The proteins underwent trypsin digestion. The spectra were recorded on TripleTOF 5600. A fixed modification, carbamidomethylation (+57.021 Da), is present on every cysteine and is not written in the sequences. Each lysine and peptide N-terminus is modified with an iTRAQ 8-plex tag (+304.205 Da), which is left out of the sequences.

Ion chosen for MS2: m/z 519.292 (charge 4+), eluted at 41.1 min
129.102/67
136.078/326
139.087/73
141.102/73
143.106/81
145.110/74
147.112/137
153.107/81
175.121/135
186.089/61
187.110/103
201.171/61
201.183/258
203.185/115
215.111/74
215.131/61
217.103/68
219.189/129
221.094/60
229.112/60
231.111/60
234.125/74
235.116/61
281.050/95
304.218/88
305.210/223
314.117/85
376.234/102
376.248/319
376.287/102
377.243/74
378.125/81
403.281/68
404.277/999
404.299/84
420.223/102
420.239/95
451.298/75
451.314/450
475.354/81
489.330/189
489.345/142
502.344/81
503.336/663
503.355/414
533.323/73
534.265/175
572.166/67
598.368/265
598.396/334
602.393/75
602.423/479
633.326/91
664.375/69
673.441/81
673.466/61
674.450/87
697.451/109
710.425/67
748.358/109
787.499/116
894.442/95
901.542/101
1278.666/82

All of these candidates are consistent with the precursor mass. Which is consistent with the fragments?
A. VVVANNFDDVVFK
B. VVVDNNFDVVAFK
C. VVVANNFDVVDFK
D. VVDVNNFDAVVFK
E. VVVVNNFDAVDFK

Answer: A (VVVANNFDDVVFK). Matched b and y ions by option: 10 for A, 5 for B, 8 for C, 6 for D and 5 for E.

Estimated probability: 99%
Fragment annotation:
- 376.287: a1
- 404.277: b1
- 451.314: y1
- 475.354: a2
- 503.355: b2
- 598.396: y2
- 602.423: b3
- 673.466: b4
- 697.451: y3
- 787.499: b5
- 901.542: b6
- 1278.666: b9